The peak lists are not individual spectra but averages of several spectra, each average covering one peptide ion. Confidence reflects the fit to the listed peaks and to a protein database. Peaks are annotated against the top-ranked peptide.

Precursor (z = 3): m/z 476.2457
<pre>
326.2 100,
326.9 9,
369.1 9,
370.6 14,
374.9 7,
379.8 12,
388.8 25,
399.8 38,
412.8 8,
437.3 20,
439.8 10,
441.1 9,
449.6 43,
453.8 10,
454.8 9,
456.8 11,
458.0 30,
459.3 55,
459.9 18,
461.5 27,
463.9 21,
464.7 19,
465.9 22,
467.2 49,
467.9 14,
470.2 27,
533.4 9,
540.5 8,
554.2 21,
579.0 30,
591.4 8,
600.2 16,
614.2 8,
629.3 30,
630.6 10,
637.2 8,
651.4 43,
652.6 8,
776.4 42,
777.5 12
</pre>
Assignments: y5 (554.2); y6 +P (651.4); y6++ (326.2); y7++ +F (399.8); y8++ +V (449.6); b6 (629.3); b7 +F (776.4); b7++ (388.8); b8++ +P (437.3); b11++ +PPN (591.4); b7-H2O++ (379.8); y6 isotope (652.6); b7 isotope (777.5)
Match: GHFSTVFPPPNAR [confident, 99%]
Modifications: none | Elemental formula: C66H95N19O17 | Calculated monoisotopic mass: 1425.7153 Da | Backbone bonds with an ion: 5 of 12 | Protein: Deadenylation-dependent mRNA-decapping factor pdc2 (pdc2, O42958) | Species: Schizosaccharomyces pombe | Residues the ladder does not order: G1-T5, P9-N11, A12-R13

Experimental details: The specimen is from Schizosaccharomyces pombe. The spectra were recorded with CID fragmentation. Fragment m/z values are accurate only to about 0.5.